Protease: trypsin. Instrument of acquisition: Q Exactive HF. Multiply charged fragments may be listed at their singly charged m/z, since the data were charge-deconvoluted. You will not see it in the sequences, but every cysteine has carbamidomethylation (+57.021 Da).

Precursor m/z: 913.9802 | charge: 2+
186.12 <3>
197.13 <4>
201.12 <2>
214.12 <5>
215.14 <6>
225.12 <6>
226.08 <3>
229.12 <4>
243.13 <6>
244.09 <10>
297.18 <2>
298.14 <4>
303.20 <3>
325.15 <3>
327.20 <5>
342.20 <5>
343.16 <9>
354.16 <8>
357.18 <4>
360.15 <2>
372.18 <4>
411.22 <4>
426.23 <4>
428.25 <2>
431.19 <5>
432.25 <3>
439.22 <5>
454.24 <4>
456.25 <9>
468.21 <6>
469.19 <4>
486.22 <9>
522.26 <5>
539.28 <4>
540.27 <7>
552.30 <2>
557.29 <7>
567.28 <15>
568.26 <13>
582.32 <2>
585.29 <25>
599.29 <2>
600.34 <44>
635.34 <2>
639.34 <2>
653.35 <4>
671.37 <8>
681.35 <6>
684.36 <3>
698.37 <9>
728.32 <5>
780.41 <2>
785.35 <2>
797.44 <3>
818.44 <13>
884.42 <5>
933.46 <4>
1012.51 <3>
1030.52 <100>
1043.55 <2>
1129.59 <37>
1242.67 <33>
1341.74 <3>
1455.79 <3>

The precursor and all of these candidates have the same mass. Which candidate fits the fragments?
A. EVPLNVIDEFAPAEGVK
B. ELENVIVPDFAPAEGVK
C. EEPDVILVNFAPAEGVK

The answer is B. The counts of b and y ions that match are 6 for A, 17 for B and 5 for C.

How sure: high, 99%
Explained peaks: 1030.52 y10, 600.34 y6, 1129.59 y11, 1242.67 y12, 585.29 b5, 567.28 b5-H2O, 818.44 y8, 568.26 b5-NH3, 244.09 internal EN, 456.25 internal LENV, 698.37 b6, 343.16 internal ENV, 486.22 b4, 671.37 y7, 354.16 b3-H2O, 557.29 a5, 243.13 b2, 215.14 a2, 468.21 b4-H2O, 225.12 b2-H2O, 681.35 b6-NH3, 327.20 internal NVI, 214.12 internal NV, 431.19 internal PDFA, 372.18 b3, 357.18 internal LEN, 298.14 internal PAE, 469.19 b4-NH3, 197.13 internal VP, 933.46 y9, 325.15 internal ENV-H2O, 186.12 internal NV-CO, 1012.51 y10-H2O, 1341.74 y13, 226.08 internal EN-H2O, 1455.79 y14, 303.20 y3, 797.44 b7, 432.25 y4, 360.15 internal PDF, 582.32 y6-H2O, 780.41 b7-NH3